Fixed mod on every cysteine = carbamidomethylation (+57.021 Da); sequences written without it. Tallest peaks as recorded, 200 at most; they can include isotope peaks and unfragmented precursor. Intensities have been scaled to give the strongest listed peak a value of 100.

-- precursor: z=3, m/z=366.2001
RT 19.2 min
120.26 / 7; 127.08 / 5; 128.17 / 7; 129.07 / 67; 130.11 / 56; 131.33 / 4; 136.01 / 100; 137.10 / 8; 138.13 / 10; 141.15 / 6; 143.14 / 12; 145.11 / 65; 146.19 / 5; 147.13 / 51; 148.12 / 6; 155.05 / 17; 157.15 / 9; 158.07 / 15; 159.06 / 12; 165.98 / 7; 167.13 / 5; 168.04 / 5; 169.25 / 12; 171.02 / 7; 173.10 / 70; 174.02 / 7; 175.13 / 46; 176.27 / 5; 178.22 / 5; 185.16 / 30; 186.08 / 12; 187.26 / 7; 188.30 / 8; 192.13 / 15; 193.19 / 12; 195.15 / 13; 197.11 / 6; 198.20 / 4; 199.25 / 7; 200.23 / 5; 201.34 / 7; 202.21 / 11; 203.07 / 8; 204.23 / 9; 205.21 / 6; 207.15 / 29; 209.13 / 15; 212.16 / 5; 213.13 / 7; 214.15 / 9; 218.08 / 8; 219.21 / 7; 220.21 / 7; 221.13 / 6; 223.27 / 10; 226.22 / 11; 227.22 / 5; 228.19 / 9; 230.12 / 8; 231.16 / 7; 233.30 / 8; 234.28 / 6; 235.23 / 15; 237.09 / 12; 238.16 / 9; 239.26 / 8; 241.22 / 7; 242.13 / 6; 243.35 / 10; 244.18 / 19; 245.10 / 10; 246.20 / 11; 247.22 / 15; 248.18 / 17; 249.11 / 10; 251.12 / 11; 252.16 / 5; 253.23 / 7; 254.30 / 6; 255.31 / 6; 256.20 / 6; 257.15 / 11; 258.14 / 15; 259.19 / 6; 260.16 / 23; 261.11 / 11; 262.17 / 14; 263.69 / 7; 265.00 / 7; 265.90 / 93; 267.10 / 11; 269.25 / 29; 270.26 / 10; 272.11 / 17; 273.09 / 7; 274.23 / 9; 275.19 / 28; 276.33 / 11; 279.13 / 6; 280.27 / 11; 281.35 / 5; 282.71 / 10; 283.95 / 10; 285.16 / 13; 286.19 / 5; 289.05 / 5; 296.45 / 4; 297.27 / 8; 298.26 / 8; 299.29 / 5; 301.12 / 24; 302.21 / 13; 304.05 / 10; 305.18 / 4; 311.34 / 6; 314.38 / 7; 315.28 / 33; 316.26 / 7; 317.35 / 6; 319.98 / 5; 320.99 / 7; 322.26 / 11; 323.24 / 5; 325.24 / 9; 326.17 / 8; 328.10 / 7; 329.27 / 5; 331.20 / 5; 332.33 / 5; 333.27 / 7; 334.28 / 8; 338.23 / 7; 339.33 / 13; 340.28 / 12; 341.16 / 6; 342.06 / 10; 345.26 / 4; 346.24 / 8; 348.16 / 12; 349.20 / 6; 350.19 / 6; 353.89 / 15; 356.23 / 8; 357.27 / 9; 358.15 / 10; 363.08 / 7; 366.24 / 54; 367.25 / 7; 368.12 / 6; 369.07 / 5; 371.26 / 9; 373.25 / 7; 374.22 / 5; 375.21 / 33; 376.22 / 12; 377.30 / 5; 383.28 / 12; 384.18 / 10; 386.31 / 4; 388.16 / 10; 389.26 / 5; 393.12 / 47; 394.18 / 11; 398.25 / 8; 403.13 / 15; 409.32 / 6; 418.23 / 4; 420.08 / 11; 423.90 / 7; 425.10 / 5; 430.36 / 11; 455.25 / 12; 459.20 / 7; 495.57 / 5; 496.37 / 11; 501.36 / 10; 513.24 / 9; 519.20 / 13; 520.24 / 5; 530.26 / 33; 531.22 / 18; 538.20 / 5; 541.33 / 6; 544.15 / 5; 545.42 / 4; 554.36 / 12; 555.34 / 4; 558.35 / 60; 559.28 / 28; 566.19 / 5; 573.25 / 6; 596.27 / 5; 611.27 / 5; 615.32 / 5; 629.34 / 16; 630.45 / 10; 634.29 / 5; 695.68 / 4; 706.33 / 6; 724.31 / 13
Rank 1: GAHHYTGLLK, probability 99%
Modified residues: none | Explained intensity: 12% | Bonds covered: 7 of 9 | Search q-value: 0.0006 | From protein: Huntingtin (HTT, P42858) | Location: 893-902 | Residues whose order the peaks leave open: G1-A2
Annotation:
ion	m/z
b2	129.07
immonium Y	136.01
y1	147.13
y2	260.16
b6^2	334.28
y3	373.25
b4	403.13
y4	430.36
b5	566.19
b7	724.31

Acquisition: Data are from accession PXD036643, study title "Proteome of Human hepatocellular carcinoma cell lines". Sample organism: Homo sapiens. Sample details: run type: fraction series; strain: HCCLM3; material: cultured cells; health: hepatocellular carcinoma; medium: DMEM with 10% fetal bovine serum; extract: whole-cell lysate tryptic peptides, high-pH reversed-phase fractionated; fraction: 4. Proteolysis: trypsin. Spectra were acquired by HCD fragmentation; the instrument was Q Exactive HF. Fragment tolerance: 0.5 m/z.